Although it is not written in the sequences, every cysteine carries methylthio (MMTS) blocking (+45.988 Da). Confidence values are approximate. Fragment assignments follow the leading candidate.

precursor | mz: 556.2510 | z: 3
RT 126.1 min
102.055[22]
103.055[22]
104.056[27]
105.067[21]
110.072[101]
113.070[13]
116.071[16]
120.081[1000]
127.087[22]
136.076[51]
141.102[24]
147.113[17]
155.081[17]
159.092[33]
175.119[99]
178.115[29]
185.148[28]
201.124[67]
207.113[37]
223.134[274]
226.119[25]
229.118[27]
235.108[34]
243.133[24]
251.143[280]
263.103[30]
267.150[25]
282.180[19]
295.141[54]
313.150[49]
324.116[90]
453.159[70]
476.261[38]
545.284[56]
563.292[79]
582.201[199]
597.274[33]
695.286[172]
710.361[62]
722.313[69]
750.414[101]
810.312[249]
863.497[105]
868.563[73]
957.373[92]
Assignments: imm. E = 102.055; imm. H = 110.072; imm. F = 120.081; internal-PG-CO = 127.087; internal-PG = 155.081; y1 = 175.119; internal-DI-CO = 201.124; internal-SF-CO = 207.113; internal-PGA = 226.119; internal-DI = 229.118; internal-SF = 235.108; internal-IE = 243.133; internal-FD = 263.103; internal-PGAS = 313.150; y2 = 324.116; y3 = 453.159; b5 = 476.261; b6-H2O = 545.284; b6 = 563.292; y4 = 582.201; y5 = 695.286; b7 = 710.361; y6 = 810.312; y7 = 957.373
What it could be:
1) HIPGASFFDIEECR (99%)
PTMs: only the fixed ones
Molecular formula: C73H107N19O22S2
Calculated mass: 1665.7279 Da
Share of listed intensity explained: 67%
Bonds covered: 9 of 13
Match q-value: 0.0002
From protein: Thiosulfate sulfurtransferase (TST, F1NDP5)
Position in protein: 52-65
Species: Gallus gallus
Residues the ladder does not order: H1-A5

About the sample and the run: Sample: Gallus gallus. Sample details: strain: specific-pathogen-free White Leghorn; material: spleen; time: 4 days post-infection. The peptides result from digestion with trypsin. Data acquired on Q Exactive.